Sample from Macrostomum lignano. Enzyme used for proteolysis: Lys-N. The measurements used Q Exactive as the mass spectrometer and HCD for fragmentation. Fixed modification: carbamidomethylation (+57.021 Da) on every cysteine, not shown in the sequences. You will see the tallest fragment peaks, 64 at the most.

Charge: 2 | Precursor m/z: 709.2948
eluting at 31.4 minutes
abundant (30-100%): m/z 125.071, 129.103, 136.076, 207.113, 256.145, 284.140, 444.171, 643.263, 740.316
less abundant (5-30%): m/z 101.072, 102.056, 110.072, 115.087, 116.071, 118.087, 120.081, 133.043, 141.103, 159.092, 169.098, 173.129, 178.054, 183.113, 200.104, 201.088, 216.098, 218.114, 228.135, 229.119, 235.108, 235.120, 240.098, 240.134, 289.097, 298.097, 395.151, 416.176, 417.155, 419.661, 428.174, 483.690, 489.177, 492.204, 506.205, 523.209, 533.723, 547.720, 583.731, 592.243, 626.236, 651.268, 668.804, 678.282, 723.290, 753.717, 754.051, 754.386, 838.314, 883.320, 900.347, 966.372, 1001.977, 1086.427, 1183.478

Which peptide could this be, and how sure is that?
{"YAPWCPHCQQA": 0.99}

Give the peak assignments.
101.072  immonium Q
110.072  immonium H
133.043  immonium C(cam)
136.076  immonium Y
141.103  AP-CO internal
159.092  immonium W
169.098  AP internal
200.104  y2-H2O
201.088  y2-NH3
207.113  a2
218.114  y2
235.108  b2
235.120  PH internal
256.145  PW-CO internal
284.140  PW internal
289.097  CQ internal
298.097  HC internal
395.151  CPH internal
417.155  CQQ internal
444.171  PWC internal
489.177  y4-NH3
506.205  y4
523.209  PHCQ internal
583.731  y9-NH3++
592.243  y9++
626.236  y5-NH3
643.263  y5
651.268  PHCQQ internal
678.282  PWCPH internal
723.290  y6-NH3
740.316  y6
838.314  PWCPHC internal
883.320  y7-NH3
900.347  y7
1086.427  y8
1183.478  y9

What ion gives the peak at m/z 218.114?
m/z 218.114 represents y2, namely the last 2 residues (QA), charge 1+.

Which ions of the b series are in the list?
b2.